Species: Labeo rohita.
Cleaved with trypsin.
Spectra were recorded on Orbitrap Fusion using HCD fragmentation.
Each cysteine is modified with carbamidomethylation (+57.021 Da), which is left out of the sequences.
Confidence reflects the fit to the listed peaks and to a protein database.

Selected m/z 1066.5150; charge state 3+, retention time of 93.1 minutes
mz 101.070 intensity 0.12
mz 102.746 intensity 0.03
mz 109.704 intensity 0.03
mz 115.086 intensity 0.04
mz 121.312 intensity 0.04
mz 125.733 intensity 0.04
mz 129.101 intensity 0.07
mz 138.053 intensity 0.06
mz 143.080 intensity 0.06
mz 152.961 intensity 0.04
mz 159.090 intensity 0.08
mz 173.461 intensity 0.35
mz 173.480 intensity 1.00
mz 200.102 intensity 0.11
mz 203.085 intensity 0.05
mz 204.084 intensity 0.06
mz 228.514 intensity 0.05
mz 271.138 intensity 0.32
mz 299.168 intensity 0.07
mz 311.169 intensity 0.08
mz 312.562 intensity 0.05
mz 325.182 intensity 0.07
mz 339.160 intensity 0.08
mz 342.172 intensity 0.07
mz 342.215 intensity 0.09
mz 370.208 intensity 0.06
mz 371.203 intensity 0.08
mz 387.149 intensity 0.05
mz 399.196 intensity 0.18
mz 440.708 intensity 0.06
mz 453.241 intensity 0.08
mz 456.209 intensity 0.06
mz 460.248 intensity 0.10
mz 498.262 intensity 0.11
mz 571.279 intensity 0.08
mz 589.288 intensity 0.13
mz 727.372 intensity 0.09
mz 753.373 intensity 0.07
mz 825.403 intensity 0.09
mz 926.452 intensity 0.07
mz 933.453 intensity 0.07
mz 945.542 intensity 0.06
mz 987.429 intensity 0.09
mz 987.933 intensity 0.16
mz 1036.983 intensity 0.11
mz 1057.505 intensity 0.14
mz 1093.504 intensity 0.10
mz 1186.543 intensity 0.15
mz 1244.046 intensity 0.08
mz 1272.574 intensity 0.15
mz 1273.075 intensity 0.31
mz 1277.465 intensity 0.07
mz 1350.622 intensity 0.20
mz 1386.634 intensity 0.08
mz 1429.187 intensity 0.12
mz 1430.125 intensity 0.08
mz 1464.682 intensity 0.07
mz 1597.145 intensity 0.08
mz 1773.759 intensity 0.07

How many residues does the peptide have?
The peptide is 31 residues long.

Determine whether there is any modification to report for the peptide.
None.

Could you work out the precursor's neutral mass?
3196.523 Da, calculated as (m/z − 1.00728) × 3.

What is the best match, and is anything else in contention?
AAQAGVGVGDWLVSISDANAEEMTHVEAQNK
P(correct): 99%

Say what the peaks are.
101.070 Imm-Q | 115.086 a2 | 129.101 y1-H2O | 143.080 b2 | 159.090 Imm-W | 271.138 b3 | 342.172 b4 | 371.203 y3-H2O | 399.196 b5 | 460.248 y4 | 498.262 b6 | 571.279 y5-H2O | 589.288 y5 | 825.403 y7 | 926.452 y8 | 987.429 y18++ | 987.933 y18++ isotope | 1036.983 y19++ | 1057.505 y9 | 1093.504 y20++ | 1186.543 y10 | 1244.046 y22++ | 1272.574 y23++ | 1273.075 y23++ isotope | 1350.622 y25++ | 1386.634 y12 | 1773.759 y16